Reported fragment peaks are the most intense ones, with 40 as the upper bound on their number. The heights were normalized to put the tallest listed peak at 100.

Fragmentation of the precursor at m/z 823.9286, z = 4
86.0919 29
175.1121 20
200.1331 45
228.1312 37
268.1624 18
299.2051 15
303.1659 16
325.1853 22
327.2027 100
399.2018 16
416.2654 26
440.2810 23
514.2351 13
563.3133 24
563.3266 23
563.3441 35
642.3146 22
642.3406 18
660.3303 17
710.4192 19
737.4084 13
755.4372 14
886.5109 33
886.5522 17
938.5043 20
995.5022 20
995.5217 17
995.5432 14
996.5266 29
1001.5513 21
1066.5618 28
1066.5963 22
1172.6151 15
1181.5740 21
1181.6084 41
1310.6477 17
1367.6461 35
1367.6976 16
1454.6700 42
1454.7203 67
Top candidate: NLVLPGIGSFTIIDGNQVSGEDAGNNFFLQR
Match confidence: very likely, 90%
Runners-up: none found
PTMs: none; Chemical formula: C146H226N40O47; Precursor error: +10.0 ppm; Matched intensity: 39%; Bond coverage: 10 of 30; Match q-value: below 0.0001; Protein match: NEDD8-activating enzyme E1 regulatory subunit (NAE1, Q13564); Location: 48-78; Species: Homo sapiens; Precursor neutral mass: 3291.685 Da
Assignments: b3 at 327.2027 | y13 at 1454.6700 | b2 at 228.1312 | y12 at 1367.6461 | y9 at 1066.5618 | y3 at 416.2654 | y4 at 563.3266 | b4 at 440.2810 | PGIG internal at 325.1853 | y10 at 1181.5740 | y8 at 995.5022 | GNQV internal at 399.2018 | a3 at 299.2051

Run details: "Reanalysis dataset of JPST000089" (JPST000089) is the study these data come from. Source organism: Homo sapiens. Peptides were identified with three search engines combined by a search-engine-independent score at 1% false discovery rate. Runs appear to be repeated analyses of one cell line without experimental groups. Sample details: strain: TIG-120; material: dermal fibroblast cells. The protease used was trypsin. Recorded on TripleTOF 5600.